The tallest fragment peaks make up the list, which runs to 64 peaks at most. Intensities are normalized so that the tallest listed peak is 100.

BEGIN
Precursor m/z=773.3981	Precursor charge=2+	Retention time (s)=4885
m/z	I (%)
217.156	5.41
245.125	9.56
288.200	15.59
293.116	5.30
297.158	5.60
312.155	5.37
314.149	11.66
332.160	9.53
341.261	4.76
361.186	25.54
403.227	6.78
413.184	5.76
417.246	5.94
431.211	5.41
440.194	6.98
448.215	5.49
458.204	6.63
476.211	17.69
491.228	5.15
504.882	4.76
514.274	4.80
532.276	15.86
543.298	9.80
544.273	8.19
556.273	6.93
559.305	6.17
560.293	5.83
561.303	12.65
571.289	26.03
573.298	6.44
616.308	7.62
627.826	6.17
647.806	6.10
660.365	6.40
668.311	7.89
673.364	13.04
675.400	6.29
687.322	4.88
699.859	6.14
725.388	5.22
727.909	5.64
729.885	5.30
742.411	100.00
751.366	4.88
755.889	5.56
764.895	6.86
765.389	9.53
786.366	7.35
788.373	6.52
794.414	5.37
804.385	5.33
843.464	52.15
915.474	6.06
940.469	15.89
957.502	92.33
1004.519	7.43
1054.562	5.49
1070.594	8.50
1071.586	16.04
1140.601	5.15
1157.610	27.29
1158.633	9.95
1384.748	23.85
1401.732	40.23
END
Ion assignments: y6 = 742.411 | y8 = 957.502 | y7 = 843.464 | y12 = 1401.732 | y10 = 1157.610 | b6-H2O = 571.289 | b5 = 476.211 | y8-NH3 = 940.469 | y4 = 532.276 | y2 = 288.200 | internal-PFS-H2O = 314.149 | internal-PFS = 332.160 | precursor-NH3²⁺ isotope = 765.389 | y9 = 1070.594 | b8-H2O = 786.366 | precursor-NH3²⁺ = 764.895 | y3 = 403.227 | b5-H2O = 458.204 | b8 = 804.385 | y13²⁺ = 729.885 | y6-NH3 = 725.388 | y10-NH3 = 1140.601
Putative peptide: SGPFSLNTPIEDIR
ID confidence: 99%
Competing matches: none close
Modified residues: none; Mass error: -1.2 ppm; Protein: Uncharacterized protein C1020.05 (SPCC1020.05, O59759); Position in protein: 43-56; Species: Schizosaccharomyces pombe

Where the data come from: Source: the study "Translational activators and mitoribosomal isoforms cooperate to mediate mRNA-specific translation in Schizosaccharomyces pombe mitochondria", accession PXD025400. Species sampled: Schizosaccharomyces pombe 927. The enzyme used for digestion was trypsin. MS instrument: timsTOF Pro.